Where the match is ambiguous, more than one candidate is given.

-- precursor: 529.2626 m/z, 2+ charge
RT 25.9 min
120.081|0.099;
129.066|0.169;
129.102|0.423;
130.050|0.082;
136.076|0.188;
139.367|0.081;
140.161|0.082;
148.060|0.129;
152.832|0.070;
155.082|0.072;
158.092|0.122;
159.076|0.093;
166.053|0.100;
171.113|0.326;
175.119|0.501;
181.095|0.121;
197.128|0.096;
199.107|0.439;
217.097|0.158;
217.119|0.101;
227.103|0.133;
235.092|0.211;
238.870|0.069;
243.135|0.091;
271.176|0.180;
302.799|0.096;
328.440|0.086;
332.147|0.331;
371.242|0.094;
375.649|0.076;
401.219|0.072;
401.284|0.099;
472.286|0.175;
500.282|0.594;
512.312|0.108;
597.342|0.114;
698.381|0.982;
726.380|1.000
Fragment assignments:
- 726.380: b(6)
- 698.381: a(6)
- 500.282: b(4)
- 332.147: y(3)
- 235.092: y(2)
- 472.286: a(4)
- 597.342: b(5)
- 371.242: b(3)
Leading candidate: RITEPEPTD (firm, 99%)
Modifications: none; Elemental formula: C44H72N12O18; Mass error: +1.8 ppm; Intensity explained: 44%; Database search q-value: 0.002; Residues the ladder does not order: R1-T3, T8-D9

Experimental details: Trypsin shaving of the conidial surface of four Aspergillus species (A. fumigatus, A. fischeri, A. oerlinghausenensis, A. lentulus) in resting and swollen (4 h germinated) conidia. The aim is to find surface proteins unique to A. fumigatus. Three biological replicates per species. Recorded for this sample: material: conidial surface peptides (trypsin shaving); medium: potato dextrose agar. The proteins were cleaved with trypsin. Run on Q Exactive HF.